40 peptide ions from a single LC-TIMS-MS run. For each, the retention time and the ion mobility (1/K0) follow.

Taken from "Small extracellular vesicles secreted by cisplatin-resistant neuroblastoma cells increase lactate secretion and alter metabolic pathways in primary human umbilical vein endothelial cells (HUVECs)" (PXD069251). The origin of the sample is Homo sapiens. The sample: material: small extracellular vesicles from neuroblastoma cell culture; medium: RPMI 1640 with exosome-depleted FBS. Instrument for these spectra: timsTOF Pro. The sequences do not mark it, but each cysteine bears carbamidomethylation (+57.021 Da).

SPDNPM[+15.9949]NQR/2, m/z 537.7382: 8.8 min, 1/K0 0.842
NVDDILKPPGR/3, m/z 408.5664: 24.8 min, 1/K0 0.796
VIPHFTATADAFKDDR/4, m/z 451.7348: 26.5 min, 1/K0 0.806
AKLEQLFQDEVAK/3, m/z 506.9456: 31.2 min, 1/K0 0.755
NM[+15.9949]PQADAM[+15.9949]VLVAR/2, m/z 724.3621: 22.2 min, 1/K0 0.969
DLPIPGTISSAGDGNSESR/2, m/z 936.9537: 33.5 min, 1/K0 1.125
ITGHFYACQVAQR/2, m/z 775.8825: 17.7 min, 1/K0 1.027
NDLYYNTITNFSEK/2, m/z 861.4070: 35.9 min, 1/K0 1.073
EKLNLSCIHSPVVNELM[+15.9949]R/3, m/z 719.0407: 31.5 min, 1/K0 0.865
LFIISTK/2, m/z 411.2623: 30.1 min, 1/K0 0.769
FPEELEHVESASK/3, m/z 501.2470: 23.2 min, 1/K0 0.823
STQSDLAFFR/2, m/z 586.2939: 33.0 min, 1/K0 0.891
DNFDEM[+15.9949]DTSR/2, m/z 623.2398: 12.2 min, 1/K0 0.885
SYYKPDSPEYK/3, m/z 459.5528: 13.2 min, 1/K0 0.781
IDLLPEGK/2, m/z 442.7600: 28.1 min, 1/K0 0.773
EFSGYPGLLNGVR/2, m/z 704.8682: 37.9 min, 1/K0 0.956
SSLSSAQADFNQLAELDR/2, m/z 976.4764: 41.5 min, 1/K0 1.132
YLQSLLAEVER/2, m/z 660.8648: 41.2 min, 1/K0 0.947
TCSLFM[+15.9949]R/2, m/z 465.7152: 19.0 min, 1/K0 0.798
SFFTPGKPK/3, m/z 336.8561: 15.8 min, 1/K0 0.726
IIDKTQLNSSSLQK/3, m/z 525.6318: 17.0 min, 1/K0 0.802
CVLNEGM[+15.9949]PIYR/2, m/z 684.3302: 24.2 min, 1/K0 0.951
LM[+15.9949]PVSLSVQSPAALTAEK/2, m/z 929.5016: 37.3 min, 1/K0 1.136
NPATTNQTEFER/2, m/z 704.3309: 13.9 min, 1/K0 0.962
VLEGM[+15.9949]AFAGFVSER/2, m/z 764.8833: 36.9 min, 1/K0 1.009
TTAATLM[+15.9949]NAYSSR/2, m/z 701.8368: 18.3 min, 1/K0 0.970
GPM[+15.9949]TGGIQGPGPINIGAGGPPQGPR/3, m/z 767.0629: 32.1 min, 1/K0 0.913
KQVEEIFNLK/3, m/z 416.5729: 26.6 min, 1/K0 0.735
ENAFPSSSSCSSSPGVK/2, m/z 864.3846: 16.9 min, 1/K0 1.033
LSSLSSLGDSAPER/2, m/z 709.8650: 24.9 min, 1/K0 1.009
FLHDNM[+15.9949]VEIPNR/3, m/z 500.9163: 21.9 min, 1/K0 0.812
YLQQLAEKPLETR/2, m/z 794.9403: 24.6 min, 1/K0 1.114
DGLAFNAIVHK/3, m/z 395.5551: 29.7 min, 1/K0 0.737
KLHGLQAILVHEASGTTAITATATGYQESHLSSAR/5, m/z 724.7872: 34.8 min, 1/K0 0.974
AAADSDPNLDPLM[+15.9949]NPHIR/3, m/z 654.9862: 28.0 min, 1/K0 0.802
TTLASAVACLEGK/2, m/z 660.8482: 36.9 min, 1/K0 0.948
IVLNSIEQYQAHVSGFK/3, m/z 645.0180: 34.8 min, 1/K0 0.877
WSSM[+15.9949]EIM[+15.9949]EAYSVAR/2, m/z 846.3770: 32.3 min, 1/K0 1.032
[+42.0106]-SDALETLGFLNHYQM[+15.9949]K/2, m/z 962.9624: 44.1 min, 1/K0 1.184
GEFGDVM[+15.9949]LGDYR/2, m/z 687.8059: 32.5 min, 1/K0 0.943